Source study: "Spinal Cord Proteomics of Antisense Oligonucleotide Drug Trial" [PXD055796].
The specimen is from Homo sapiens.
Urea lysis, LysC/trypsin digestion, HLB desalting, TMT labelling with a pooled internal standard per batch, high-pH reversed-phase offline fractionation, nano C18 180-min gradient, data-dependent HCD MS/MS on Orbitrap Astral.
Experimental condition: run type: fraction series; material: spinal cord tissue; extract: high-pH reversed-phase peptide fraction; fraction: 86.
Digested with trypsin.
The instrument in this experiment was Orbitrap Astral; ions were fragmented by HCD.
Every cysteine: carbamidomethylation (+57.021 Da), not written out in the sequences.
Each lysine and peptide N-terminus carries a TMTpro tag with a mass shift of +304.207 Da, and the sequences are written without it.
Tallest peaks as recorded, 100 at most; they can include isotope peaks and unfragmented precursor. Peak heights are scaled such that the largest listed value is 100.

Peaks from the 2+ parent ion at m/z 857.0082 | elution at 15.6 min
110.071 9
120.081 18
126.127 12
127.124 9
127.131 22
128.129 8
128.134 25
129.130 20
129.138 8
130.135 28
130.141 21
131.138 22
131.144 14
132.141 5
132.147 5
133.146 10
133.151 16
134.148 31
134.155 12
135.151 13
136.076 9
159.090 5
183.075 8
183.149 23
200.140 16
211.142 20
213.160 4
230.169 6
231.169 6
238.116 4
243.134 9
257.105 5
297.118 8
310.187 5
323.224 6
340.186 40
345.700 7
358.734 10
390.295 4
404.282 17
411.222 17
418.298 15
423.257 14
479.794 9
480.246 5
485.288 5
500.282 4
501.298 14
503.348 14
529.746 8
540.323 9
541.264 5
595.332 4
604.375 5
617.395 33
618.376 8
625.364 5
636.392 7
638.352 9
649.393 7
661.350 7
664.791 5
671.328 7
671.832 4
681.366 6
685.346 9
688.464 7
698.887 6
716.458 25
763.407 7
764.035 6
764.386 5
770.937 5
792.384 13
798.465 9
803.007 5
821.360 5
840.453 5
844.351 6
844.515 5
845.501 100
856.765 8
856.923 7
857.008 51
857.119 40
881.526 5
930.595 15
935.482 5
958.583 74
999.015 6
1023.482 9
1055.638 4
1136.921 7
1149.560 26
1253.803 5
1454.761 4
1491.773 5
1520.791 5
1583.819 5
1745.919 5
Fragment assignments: y2 at 231.169 | b1 at 404.282 | b2 at 503.348 | b3 at 617.395 | b4 at 716.458 | b5 at 845.501 | b6 at 958.583 | b7 at 1055.638 | y2-H2O at 213.160 | a4 at 688.464 | a6 at 930.595 | precursor(2+) at 857.008 | internal ELP at 340.186 | internal PIEA at 411.222 | internal PIEANL at 638.352 | reporter at 126.127 | reporter at 127.124 | reporter at 127.131 | reporter at 128.129 | reporter at 128.134 | reporter at 129.130 | reporter at 129.138 | reporter at 130.135 | reporter at 130.141 | reporter at 131.138 | reporter at 131.144 | reporter at 132.141 | reporter at 132.147 | reporter at 133.146 | reporter at 133.151 | reporter at 134.148 | reporter at 134.155 | reporter at 135.151
Possible sequences:
1. VVNVELPIEANLV [almost certain]
Molecular formula: C72[13C]7H134N16[15N]2O23
Calculated mass: 1712.0045 Da
Precursor error: -1.5 ppm
Backbone bonds with an ion: 8 of 12
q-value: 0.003
Stretches of unproven order: I8-N11, L12-V13